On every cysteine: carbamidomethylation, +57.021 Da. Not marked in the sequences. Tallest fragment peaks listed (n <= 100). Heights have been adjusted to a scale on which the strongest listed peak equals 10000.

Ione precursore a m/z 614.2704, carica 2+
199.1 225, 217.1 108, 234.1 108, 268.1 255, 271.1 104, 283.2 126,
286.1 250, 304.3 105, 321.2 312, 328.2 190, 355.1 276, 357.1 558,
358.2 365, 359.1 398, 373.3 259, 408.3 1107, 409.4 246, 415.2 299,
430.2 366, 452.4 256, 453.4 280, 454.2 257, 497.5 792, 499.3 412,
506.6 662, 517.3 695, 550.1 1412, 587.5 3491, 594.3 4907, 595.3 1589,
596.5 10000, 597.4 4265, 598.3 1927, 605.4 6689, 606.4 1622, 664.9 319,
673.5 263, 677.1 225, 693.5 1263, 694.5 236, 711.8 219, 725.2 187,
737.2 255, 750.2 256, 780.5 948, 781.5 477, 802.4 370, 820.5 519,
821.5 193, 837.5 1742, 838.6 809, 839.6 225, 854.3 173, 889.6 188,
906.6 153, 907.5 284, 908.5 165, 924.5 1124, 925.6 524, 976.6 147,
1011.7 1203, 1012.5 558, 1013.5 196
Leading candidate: [Acetyl]-SSSSGSVGESSSK
Match probability: 75%
Competing matches: something else (prob. 25%)
Matched peaks:
321.2: y3
408.3: y4
594.3: y6
693.5: y7
780.5: y8
837.5: y9
924.5: y10
1011.7: y11
550.1: y12²⁺
906.6: y10-H2O
199.1: b2-H2O
286.1: b3-H2O
373.3: b4-H2O
430.2: b5-H2O
517.3: b6-H2O
802.4: b9-H2O
605.4: precursor-H2O²⁺
409.4: y4 iso1
595.3: y6 iso1
694.5: y7 iso1
781.5: y8 iso1
838.6: y9 iso1
925.6: y10 iso1
1012.5: y11 iso1

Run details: The sample was taken from Arabidopsis thaliana. Proteolysis: trypsin. The instrument in this experiment was LTQ Orbitrap Velos. Low-resolution MS/MS; allow 0.5 m/z on fragment masses.